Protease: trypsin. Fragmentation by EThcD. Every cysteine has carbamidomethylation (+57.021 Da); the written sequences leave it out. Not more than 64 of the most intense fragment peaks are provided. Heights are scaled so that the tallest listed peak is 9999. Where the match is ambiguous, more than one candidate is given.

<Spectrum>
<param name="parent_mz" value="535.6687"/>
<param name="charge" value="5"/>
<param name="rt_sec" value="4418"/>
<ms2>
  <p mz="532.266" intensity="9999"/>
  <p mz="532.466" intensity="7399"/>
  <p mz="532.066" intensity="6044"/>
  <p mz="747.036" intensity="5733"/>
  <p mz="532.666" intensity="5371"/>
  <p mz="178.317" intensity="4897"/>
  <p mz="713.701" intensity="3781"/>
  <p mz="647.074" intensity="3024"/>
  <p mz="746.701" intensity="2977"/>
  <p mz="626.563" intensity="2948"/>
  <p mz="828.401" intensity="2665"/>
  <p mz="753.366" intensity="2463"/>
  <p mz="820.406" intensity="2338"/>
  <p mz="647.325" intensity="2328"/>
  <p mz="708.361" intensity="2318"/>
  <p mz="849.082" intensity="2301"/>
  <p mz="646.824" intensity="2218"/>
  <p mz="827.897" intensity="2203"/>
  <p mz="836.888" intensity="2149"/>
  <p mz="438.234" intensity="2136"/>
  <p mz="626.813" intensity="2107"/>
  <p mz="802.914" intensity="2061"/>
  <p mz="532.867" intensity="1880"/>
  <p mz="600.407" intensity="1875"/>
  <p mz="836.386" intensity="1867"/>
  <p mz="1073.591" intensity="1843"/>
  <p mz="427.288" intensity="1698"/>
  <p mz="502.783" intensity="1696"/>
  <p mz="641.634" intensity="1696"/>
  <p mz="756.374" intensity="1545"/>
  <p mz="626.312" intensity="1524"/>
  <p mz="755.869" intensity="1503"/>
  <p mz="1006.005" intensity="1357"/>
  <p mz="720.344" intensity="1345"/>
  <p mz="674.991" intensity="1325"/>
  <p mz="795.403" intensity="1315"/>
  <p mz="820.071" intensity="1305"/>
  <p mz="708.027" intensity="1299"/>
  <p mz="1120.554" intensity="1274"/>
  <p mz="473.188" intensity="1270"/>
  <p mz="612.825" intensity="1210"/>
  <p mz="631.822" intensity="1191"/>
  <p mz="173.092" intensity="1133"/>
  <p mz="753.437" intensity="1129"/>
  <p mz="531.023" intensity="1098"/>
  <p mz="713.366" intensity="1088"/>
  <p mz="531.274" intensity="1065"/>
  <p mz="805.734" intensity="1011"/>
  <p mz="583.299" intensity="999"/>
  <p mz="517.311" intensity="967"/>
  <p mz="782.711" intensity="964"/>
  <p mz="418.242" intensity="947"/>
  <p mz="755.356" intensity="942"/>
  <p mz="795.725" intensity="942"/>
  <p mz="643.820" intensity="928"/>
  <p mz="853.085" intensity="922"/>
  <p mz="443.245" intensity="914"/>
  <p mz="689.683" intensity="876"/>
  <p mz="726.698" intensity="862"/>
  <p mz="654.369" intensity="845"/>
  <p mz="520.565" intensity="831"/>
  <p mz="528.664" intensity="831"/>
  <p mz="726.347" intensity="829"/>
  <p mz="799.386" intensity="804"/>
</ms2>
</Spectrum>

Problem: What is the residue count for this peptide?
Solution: 25 amino acid residues.

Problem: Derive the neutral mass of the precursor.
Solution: It is 2673.307 Da, since (m/z − 1.00728) × 5 gives that value.

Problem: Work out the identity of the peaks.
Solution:
ion	m/z
y20(3+)	708.361
z4	418.242
z5	517.311
z6	654.369
z7	753.437
z11(2+)	583.299
z14(2+)	726.347
z16(2+)	836.386
z21(3+)	746.701
z22(3+)	795.725
z24(3+)	853.085
b2	173.092
c4	438.234
c9(2+)	502.783
c11(2+)	612.825
c14(2+)	755.869
c15(2+)	799.386
c16(2+)	827.897
c18(3+)	641.634
c20(3+)	720.344
c21(3+)	753.366
c23(3+)	820.071
c24(3+)	849.082
precursor-18(5+)	532.066
precursor-17(5+)	532.266
precursor-17(5+)+i	532.466
precursor-17(5+)+2i	532.666
precursor-17(5+)+3i	532.867
z21(3+)+i	747.036
c14(2+)+i	756.374
c23(3+)+i	820.406
c16(2+)+i	828.401
z16(2+)+i	836.888

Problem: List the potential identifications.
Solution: TATFMPKPLYGDNGSGMHVHVSISK
Probability: 99%

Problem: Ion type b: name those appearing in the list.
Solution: b2.

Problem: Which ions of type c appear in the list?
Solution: c4, c9, c11, c14, c15, c16, c18, c20, c21, c23 and c24.

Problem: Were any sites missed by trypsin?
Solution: Zero missed sites.

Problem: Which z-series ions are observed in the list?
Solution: z4, z5, z6, z7, z11, z14, z16, z21, z22 and z24.